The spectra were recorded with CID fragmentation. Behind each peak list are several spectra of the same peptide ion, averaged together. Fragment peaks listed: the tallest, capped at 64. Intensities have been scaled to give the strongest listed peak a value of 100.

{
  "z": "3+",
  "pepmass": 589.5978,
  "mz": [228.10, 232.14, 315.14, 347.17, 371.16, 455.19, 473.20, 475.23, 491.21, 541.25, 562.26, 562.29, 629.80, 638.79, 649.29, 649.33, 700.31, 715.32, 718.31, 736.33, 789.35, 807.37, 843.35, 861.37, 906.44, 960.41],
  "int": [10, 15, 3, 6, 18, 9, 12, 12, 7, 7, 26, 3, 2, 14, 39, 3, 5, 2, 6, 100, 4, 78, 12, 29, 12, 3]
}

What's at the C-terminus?
R, arginine.

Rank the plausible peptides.
SSASSAPSGEVASSSQDGR
Match confidence: very high
Could also be: n/a

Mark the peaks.
232.14 y2, 347.17 y3, 475.23 y4, 562.26 y5, 649.29 y6, 736.33 y7, 807.37 y8, 906.44 y9, 638.79 y13 2+, 491.21 b6, 861.37 b10, 960.41 b11, 718.31 y7-H2O, 789.35 y8-H2O, 629.80 y13-H2O 2+, 228.10 b3-H2O, 315.14 b4-H2O, 473.20 b6-H2O, 843.35 b10-H2O, 371.16 internal PSGE

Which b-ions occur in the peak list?
b6, b10 and b11.